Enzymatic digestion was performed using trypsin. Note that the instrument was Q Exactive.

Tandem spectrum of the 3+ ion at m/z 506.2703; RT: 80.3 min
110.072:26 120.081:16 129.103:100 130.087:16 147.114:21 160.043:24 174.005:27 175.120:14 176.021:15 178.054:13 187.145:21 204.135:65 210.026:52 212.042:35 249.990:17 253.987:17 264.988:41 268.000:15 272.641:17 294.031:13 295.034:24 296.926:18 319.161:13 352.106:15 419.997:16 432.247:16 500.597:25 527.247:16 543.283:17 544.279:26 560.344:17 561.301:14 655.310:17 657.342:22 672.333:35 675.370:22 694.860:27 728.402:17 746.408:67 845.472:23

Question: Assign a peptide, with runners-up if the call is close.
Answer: KSEAQQVADKLDGK
Conf.: very high, 99%

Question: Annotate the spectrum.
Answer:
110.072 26 unknown
120.081 16 unknown
129.103 100 y1-H2O
130.087 16 y1-NH3
147.114 21 y1
160.043 24 unknown
174.005 27 unknown
175.120 14 unknown
176.021 15 unknown
178.054 13 unknown
187.145 21 unknown
204.135 65 y2
210.026 52 unknown
212.042 35 unknown
249.990 17 unknown
253.987 17 unknown
264.988 41 unknown
268.000 15 unknown
272.641 17 b5²⁺
294.031 13 unknown
295.034 24 unknown
296.926 18 unknown
319.161 13 y3
352.106 15 unknown
419.997 16 unknown
432.247 16 y4
500.597 25 parent-NH3³⁺
527.247 16 b5-NH3
543.283 17 b10²⁺
544.279 26 b5
560.344 17 y5
561.301 14 unknown
655.310 17 b6-NH3
657.342 22 b12²⁺
672.333 35 b6
675.370 22 y6
694.860 27 y13²⁺
728.402 17 y7-H2O
746.408 67 y7
845.472 23 y8

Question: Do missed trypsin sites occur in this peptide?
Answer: 2 missed, following K1 and K10.

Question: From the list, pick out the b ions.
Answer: b5, b6, b10 and b12.

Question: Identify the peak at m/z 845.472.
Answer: m/z 845.472, ion y8, the last 8 residues (VADKLDGK), charge 1+.

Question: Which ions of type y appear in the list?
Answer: y1, y2, y3, y4, y5, y6, y7, y8 and y13.